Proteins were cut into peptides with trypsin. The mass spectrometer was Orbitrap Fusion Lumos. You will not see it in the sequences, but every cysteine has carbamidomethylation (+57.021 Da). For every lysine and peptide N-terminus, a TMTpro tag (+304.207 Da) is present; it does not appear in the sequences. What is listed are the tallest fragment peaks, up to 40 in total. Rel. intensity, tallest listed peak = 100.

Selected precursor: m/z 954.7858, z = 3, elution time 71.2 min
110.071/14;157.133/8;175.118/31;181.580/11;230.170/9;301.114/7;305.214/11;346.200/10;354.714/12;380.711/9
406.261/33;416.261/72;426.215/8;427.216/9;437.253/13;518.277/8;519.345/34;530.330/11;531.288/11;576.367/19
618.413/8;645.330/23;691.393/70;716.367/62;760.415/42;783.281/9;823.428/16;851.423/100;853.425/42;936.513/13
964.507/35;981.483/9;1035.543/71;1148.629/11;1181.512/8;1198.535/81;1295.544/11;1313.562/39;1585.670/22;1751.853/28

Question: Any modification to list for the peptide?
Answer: Yes, record deamidation on N13.

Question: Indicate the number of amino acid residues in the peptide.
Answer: Number of residues: 24.

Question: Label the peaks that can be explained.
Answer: H immonium (110.071) | y1 (175.118) | internal QN[Deamidated]G (301.114) | tag ion (305.214) | b1 (406.261) | y4 (416.261) | y8++ (427.216) | b2 (519.345) | y5 (531.288) | b3 (576.367) | y6 (645.330) | b4 (691.393) | y7 (716.367) | a5 (823.428) | b5 (851.423) | y8 (853.425) | a6 (936.513) | b6 (964.507) | y9 (981.483) | b7 (1035.543) | b8 (1148.629) | y11-NH3 (1181.512) | y11 (1198.535) | y12-H2O (1295.544) | y12 (1313.562) | y15 (1585.670)

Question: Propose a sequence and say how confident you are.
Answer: TLGDCLALEGSQN[Deamidated]GCQHANDAAVR - 0.99

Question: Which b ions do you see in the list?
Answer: b1, b2, b3, b4, b5, b6, b7 and b8.